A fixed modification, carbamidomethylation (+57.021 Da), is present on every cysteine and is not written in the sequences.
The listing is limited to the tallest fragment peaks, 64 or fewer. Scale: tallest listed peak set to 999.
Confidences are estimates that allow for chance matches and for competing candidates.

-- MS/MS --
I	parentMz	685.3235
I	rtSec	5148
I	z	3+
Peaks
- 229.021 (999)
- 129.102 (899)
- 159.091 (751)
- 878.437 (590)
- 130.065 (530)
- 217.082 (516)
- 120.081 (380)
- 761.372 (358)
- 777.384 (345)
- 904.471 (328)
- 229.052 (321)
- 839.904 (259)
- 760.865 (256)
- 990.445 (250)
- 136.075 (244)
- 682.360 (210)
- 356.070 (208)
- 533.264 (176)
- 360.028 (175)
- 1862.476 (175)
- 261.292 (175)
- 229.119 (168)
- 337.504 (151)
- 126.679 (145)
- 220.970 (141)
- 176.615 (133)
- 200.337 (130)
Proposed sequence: KEQFLDGDGWTSRWIES
Confidence in the match: probable
Molecular formula: C92H132N24O30
Monoisotopic mass: 2052.9541 Da
Error: -2.7 ppm
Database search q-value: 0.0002
Protein: Calreticulin (CALR, P27797)
Residues: 24-40
Protein's organism: Homo sapiens
Residues the ladder does not order: K1-F4, L5-D6, G7-G9, S12-R13, W14-S17
Explained peaks: 159.09 immonium W, 878.44 y7, 217.08 y2-H2O, 120.08 immonium F, 761.37 b6, 777.38 y6, 760.87 b13++, 990.45 b9, 533.26 b4

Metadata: Taxon: Homo sapiens. The sample: material: frontal cortex; clinical group: Alzheimer's disease. Protein digestion was performed with Lys-N. How were the spectra acquired? On Orbitrap Eclipse, using HCD.